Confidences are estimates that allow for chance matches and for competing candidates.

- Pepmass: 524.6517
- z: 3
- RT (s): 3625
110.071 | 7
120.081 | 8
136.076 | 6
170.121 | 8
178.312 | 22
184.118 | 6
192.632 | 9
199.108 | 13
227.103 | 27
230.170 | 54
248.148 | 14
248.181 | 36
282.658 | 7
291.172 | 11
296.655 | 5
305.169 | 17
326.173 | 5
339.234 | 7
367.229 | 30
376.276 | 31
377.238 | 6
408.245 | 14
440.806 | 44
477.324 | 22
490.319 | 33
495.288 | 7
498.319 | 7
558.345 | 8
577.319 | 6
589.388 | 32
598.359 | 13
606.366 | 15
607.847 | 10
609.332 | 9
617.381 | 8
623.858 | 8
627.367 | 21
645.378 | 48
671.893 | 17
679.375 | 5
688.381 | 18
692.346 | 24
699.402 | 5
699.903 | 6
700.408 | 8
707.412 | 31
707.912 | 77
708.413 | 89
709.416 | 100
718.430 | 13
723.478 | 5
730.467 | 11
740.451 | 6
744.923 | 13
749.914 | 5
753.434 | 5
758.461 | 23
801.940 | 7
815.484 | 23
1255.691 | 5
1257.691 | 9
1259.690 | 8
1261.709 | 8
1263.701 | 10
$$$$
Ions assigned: 376.276 [y1] | 440.806 [y3^2+] | 498.319 [y4^2+] | 598.359 [y6^2+] | 377.238 [b1] | 577.319 [b3] | 692.346 [b4] | 120.081 [Imm-F] | 230.170 [cleaved tag]
Rank 1: (tmt)-FAEDFK(tmt)K(tmt)
Estimated probability: 0.90
Mods: a TMT 6/10/11-plex tag on the N-terminus, a TMT 6/10/11-plex tag on K6 and a TMT 6/10/11-plex tag on K7
Elemental formula: C66[13C]12H121N12[15N]3O18
Calculated monoisotopic mass: 1570.9328 Da
Error: +0.3 ppm
Intensity explained: 17%
Bonds covered: 4 of 6
Probably co-isolated: (tmt)-LQSSIPEVNK(tmt) (3+, m/z 524.99): 490.319 [y2] | 558.345 [b3] | 589.388 [y3] | 645.378 [b4] | 718.430 [y4] | 758.461 [b5] | 815.484 [y5]

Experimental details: The sample was obtained from Arabidopsis thaliana. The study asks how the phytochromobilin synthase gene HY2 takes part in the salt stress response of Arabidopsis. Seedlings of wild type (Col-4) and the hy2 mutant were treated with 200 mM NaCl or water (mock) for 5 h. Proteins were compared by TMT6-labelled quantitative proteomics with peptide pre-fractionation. Experimental condition: strain: Col-4; material: seedlings; genotype: wild type; medium: half-strength Murashige and Skoog, 1% sucrose, agar; fraction: 5. Enzyme used for proteolysis: trypsin. MS2 spectra: HCD, acquired on Orbitrap Fusion Lumos.